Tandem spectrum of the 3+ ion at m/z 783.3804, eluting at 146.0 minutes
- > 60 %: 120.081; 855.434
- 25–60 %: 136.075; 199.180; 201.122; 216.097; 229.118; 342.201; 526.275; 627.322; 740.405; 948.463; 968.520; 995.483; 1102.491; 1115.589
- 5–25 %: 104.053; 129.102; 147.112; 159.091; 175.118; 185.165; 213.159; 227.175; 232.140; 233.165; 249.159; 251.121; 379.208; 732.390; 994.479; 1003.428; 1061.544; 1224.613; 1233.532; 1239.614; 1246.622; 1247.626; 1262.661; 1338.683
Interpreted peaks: y1 at 175.118, y2 at 232.140, y3 at 379.208, y4 at 526.275, y5 at 627.322, y6 at 740.405, y7 at 855.434, y8 at 968.520, y9 at 1115.589, y10 at 1246.622, b2 at 216.097, b9 at 1003.428, b10 at 1102.491, b11 at 1233.532, int. EV-CO at 201.122, int. EV at 229.118, int. IDL at 342.201, Imm-M at 104.053, Imm-F at 120.081, y10 iso1 at 1247.626
ID: SQTGEQKDEVMFIDLTFFGR
Confidence: 0.99
Other possibilities: -
Chemical formula: C104H158N26O34S
Theoretical neutral mass: 2347.1154 Da
Precursor error: +1.7 ppm
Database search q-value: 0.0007

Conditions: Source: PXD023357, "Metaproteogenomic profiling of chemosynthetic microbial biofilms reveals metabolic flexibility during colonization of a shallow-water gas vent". Experimental condition: organism: microbial mat metagenome (Epsilon- and Gammaproteobacteria); material: filamentous microbial biofilm; setting: shallow-water marine gas vent, about 3 m depth; extract: total protein, Laemmli buffer and urea, in-gel trypsin digest; method: label-free nanoLC-MS/MS, C18, Q Exactive HF, data-dependent acquisition. Proteolytic enzyme: trypsin.